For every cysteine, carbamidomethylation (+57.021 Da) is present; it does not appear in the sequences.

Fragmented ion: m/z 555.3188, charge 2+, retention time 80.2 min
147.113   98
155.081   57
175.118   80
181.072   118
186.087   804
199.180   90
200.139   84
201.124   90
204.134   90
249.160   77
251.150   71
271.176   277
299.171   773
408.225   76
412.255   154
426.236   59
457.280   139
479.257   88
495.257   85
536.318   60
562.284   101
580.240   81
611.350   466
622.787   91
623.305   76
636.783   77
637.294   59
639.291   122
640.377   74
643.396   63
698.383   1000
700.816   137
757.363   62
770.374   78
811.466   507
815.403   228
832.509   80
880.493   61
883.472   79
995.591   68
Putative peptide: [+43.0058]-AALLSGPPGVGK
Est. probability: 0.99
Chemical formula: C49H84N14O15
Calculated monoisotopic mass: 1108.6241 Da
Protein match: Replication factor C subunit 1 (RFC1, P35251)
Protein positions: 646-657
Precursor neutral mass: 1108.623 Da
Residues the ladder does not order: G6-P7, P8-V10
Peak identities: 147.113 is y1+; 155.081 is int. GP; 186.087 is b2+; 201.124 is int. LS; 204.134 is y2+; 271.176 is a3+; 299.171 is b3+; 408.225 is int. PPGVG; 412.255 is b4+; 457.280 is y5+; 611.350 is y7+; 698.383 is y8+; 811.466 is y9+; 995.591 is y11+

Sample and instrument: Sample source (organism): Homo sapiens. Recorded for this sample: strain: NB4; material: cells; medium: RPMI-1640; method: label-free nanoLC-MS/MS, Q Exactive, Top10 HCD. Digestion of the proteins employed trypsin. The data were collected using HCD fragmentation.